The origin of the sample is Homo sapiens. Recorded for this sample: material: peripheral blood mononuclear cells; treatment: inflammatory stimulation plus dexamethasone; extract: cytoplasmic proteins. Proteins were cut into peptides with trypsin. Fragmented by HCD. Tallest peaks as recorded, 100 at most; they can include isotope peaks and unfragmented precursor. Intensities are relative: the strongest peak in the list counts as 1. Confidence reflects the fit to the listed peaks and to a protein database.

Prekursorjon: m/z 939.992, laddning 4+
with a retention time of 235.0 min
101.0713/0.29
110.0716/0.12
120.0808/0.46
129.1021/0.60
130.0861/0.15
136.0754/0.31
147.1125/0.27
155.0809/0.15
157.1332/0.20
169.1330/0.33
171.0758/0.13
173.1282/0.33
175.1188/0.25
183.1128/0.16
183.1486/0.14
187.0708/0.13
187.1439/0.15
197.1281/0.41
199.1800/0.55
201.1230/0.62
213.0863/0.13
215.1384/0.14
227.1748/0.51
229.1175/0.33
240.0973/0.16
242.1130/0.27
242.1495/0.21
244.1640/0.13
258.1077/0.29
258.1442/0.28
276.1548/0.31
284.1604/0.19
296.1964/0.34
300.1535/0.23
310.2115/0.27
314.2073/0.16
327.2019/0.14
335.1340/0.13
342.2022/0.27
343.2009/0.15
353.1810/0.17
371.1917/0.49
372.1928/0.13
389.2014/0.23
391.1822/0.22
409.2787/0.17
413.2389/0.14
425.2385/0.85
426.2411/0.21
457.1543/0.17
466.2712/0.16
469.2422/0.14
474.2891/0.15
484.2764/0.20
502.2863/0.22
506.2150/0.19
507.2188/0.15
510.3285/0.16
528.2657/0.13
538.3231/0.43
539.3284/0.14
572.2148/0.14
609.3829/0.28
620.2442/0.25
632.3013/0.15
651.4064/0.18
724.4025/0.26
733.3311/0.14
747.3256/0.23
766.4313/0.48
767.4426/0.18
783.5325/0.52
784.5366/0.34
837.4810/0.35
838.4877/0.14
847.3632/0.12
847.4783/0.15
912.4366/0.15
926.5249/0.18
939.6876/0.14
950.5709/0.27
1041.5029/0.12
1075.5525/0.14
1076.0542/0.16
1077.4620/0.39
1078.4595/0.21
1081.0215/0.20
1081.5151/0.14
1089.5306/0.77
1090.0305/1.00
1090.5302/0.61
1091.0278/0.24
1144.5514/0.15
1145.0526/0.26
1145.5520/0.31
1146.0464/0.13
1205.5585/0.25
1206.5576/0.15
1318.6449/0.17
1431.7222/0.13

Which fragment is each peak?
147.1125 (y1 +K); 276.1548 (y2 +E); 391.1822 (y3 +D); 506.2150 (y4 +D); 620.2442 (y5 +N); 733.3311 (y6 +L); 847.3632 (y7 +N); 1077.4620 (y9 +TE); 1205.5585 (y10 +K); 1318.6449 (y11 +L); 1431.7222 (y12 +L); 912.4366 (y15 2+ +NYD); 1089.5306 (y19 2+); 201.1230 (b2 +IS); 389.2014 (b4 +TS); 502.2863 (b5 +L); 926.5249 (b9); 129.1021 (y1-H2O); 130.0861 (y1-NH3); 258.1442 (y2-H2O); 1081.0215 (y19-NH3 2+); 1144.5514 (y20-H2O 2+); 1145.0526 (y20-NH3 2+); 183.1128 (b2-H2O); 284.1604 (b3-H2O); 371.1917 (b4-H2O); 484.2764 (b5-H2O); 173.1282 (a2); 474.2891 (a5); 242.1130 (PGS internal); 300.1535 (IDA internal); 310.2115 (LPV internal); 342.2022 (LDL internal); 413.2389 (LIDA internal); 425.2385 (PVLD internal); 469.2422 (PGSIN internal); 538.3231 (PVLDL internal); 632.3013 (PGSINY internal); 651.4064 (PVLDLI internal); 101.0713 (immonium Q); 136.0754 (immonium Y); 372.1928 (b4-H2O iso1); 426.2411 (PVLD internal iso1); 539.3284 (PVLDL internal iso1); 1078.4595 (y9 iso1); 1081.5151 (y19-NH3 2+ iso1); 1090.0305 (y19 2+ iso1); 1090.5302 (y19 2+ iso2); 1091.0278 (y19 2+ iso3); 1145.5520 (y20-NH3 2+ iso1); 1146.0464 (y20-NH3 2+ iso2); 1206.5576 (y10 iso1)

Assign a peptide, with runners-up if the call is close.
ISTSLPVLDLIDAIQPGSINYDLLKTENLNDDEK
Estimated probability: 99%

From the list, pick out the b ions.
b2, b4, b5 and b9.

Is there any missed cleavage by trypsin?
No cut occurred after K25, so the count is 1.

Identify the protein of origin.
Plastin-2 (LCP1, P13796), residues 546 to 579.

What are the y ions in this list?
y1, y2, y3, y4, y5, y6, y7, y9, y10, y11, y12, y15 and y19.